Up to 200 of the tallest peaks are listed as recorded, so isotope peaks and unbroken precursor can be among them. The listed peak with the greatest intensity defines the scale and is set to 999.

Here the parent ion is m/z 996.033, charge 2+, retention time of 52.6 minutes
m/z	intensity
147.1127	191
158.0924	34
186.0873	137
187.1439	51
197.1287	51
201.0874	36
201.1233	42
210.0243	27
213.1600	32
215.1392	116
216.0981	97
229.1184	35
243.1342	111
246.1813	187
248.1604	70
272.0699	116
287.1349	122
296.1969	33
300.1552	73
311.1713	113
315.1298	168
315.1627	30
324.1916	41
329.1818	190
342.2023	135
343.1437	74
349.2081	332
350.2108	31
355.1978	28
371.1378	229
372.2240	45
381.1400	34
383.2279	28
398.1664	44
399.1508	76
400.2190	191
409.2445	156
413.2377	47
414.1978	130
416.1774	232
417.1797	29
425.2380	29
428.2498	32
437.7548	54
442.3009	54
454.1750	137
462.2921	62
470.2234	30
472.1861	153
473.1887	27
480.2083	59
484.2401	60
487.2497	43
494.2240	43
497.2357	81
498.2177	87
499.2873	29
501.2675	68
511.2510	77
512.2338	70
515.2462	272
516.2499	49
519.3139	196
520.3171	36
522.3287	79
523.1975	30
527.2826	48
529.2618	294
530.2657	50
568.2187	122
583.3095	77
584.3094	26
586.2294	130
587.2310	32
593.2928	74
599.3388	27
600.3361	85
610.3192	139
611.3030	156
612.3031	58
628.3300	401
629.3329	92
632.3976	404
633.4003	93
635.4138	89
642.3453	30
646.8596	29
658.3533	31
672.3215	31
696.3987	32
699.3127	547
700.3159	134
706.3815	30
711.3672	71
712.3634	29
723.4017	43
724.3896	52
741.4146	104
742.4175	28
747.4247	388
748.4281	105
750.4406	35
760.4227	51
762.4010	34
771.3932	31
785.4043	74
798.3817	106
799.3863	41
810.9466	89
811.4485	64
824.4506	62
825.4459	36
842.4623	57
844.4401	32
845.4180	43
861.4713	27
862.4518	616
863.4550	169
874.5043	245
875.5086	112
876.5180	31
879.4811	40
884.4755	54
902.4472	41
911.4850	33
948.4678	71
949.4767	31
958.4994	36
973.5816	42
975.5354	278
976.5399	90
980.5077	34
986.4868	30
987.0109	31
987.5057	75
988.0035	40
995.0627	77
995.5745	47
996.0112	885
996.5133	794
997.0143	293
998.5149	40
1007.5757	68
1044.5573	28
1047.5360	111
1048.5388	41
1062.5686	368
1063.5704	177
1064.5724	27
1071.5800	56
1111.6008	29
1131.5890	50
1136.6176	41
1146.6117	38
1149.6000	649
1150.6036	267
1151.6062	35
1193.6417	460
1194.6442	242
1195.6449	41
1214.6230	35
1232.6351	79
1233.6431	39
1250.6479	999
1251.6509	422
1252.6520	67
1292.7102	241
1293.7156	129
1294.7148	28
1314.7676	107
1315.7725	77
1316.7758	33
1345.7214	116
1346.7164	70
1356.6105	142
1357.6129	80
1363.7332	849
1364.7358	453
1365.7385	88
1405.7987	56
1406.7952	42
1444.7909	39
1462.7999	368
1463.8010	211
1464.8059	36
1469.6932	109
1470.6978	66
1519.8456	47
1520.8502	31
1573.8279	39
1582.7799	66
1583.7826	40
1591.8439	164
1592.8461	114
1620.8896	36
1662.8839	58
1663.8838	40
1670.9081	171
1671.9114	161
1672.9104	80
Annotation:
147.1127  y1 +K
248.1604  y2 +T
349.2081  y3 +T
462.2921  y4 +I
519.3139  y5 +G
632.3976  y6 +L
747.4247  y7 +D
862.4518  y8 +N(+0.98)
975.5354  y9 +L
1062.5686  y10 +S
1149.6000  y11 +S
1250.6479  y12 +T
1363.7332  y13 +L
1462.7999  y14 +V
1591.8439  y15 +E
1662.8839  y16 +A
215.1392  b2 +IT
329.1818  b3 +N
400.2190  b4 +A
529.2618  b5 +E
628.3300  b6 +V
741.4146  b7 +L
842.4623  b8 +T
844.4401  y8-H2O
845.4180  y8-NH3
1044.5573  y10-H2O
1131.5890  y11-H2O
1232.6351  y12-H2O
1345.7214  y13-H2O
1444.7909  y14-H2O
1573.8279  y15-H2O
197.1287  b2-H2O
311.1713  b3-H2O
511.2510  b5-H2O
512.2338  b5-NH3
610.3192  b6-H2O
611.3030  b6-NH3
723.4017  b7-H2O
724.3896  b7-NH3
824.4506  b8-H2O
911.4850  b9-H2O
998.5149  b10-H2O
1111.6008  b11-H2O
187.1439  a2
372.2240  a4
501.2675  a5
600.3361  a6
158.0924  internal NA-CO
186.0873  internal NA
201.0874  internal AE
201.1233  internal SL
213.1600  internal VL
216.0981  internal TN
229.1184  internal EV
287.1349  internal TNA
300.1552  internal AEV
315.1298  internal NAE
324.1916  internal EVL-H2O
342.2023  internal EVL
413.2377  internal AEVL
414.1978  internal NAEV
416.1774  internal TNAE
350.2108  y3 13C
417.1797  internal TNAE 13C
520.3171  y5 13C
530.2657  b5 13C
612.3031  b6-NH3 13C
629.3329  b6 13C
633.4003  y6 13C
742.4175  b7 13C
748.4281  y7 13C
863.4550  y8 13C
976.5399  y9 13C
1063.5704  y10 13C
1064.5724  y10 13C2
1150.6036  y11 13C
1151.6062  y11 13C2
1233.6431  y12-H2O 13C
1251.6509  y12 13C
1252.6520  y12 13C2
1346.7164  y13-H2O 13C
1364.7358  y13 13C
1365.7385  y13 13C2
1463.8010  y14 13C
1464.8059  y14 13C2
1592.8461  y15 13C
1663.8838  y16 13C
Top hit: ITNAEVLTSSLN(+0.98)DLGITTK
Certainty: 99%
Bonds covered: 17 of 18
Measured neutral mass: 1990.051 Da

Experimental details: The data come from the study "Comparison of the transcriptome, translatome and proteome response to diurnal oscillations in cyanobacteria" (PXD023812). The sample material stems from Synechocystis sp. PCC 6803 substr. GT-I. The sample: strain: PCC 6803 substrain GT-I; material: cells; medium: BG-11; setting: turbidostat photobioreactor, artificial day-night light regime, 7% CO2. The digesting enzyme was trypsin. Instrument used: Q Exactive HF. Fragmentation used: HCD.